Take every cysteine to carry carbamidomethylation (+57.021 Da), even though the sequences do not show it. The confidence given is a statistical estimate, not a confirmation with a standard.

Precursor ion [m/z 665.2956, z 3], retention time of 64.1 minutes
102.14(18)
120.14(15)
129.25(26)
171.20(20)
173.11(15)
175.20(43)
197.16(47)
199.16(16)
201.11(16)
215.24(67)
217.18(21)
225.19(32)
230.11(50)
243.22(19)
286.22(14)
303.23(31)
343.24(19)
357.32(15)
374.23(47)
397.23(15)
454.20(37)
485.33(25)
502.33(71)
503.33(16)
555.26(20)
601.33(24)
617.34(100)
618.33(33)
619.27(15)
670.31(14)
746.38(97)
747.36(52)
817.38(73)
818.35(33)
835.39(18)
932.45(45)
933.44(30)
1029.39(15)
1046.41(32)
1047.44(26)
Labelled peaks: 175.20 -> y1 +R; 503.33 -> y4 +QAE; 747.36 -> y6 +ED; 374.23 -> y6++; 818.35 -> y7 +A; 243.22 -> b2 +EI; 746.38 -> b14++; 286.22 -> y2-H2O; 357.32 -> y3-H2O; 485.33 -> y4-H2O; 225.19 -> b2-H2O; 397.23 -> b4-NH3; 454.20 -> b5-NH3; 817.38 -> b8-NH3; 102.14 -> a1; 215.24 -> a2; 601.33 -> b6-NH3 or y5-NH3; 618.33 -> y5 or b6; 120.14 -> F immonium
Peptide: EIGNGFSELNDAEDQAER (confidence 75%); EIGNGFSELNDAEDQAQR isolated at M+1 (confidence 25%)
Different peptides fit this precursor.
Precursor neutral mass: 1992.865 Da

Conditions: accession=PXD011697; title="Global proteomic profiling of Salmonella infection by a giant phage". Digestion of the proteins employed trypsin. Recorded on Orbitrap Fusion Lumos. Fragment m/z values are accurate only to about 0.5.